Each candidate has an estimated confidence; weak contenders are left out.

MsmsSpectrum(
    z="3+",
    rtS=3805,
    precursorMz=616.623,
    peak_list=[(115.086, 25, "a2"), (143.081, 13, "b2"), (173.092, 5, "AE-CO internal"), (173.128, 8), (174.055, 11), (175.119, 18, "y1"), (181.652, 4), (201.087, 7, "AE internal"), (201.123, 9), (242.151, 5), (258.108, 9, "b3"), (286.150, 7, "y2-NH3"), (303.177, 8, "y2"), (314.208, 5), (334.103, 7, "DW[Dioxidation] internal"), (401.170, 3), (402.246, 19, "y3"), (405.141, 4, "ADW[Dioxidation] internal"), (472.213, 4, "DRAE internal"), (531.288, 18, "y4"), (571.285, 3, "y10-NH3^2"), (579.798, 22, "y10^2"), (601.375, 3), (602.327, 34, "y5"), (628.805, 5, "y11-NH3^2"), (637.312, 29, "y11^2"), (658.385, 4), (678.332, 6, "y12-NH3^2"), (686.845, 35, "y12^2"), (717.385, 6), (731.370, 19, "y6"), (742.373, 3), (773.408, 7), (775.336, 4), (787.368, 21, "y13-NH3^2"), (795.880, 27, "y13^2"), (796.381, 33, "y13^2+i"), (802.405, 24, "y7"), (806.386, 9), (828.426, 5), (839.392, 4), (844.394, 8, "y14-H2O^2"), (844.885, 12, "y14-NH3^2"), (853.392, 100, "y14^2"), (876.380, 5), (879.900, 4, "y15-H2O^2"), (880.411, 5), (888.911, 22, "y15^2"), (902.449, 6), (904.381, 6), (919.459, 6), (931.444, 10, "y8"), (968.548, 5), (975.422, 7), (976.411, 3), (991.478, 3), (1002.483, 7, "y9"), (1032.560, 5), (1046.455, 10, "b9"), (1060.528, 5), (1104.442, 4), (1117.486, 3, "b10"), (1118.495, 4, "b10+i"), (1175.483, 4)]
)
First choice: AADW[Dioxidation]VDRAEAEAEVQR
Confidence: highly likely, 90%
Modified residues: dioxidation on W4
Matched intensity: 79%
Bonds covered: 15 of 15
Source protein: Inorganic pyrophosphatase (ppa, P9WI55)
Species: Mycobacterium tuberculosis
Stretches of unproven order: none

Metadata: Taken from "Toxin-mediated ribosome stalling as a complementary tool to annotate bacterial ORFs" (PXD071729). Sample origin: Mycobacterium tuberculosis H37Rv. The enzyme used for digestion was trypsin. Tandem mass spectra were obtained on Orbitrap Eclipse.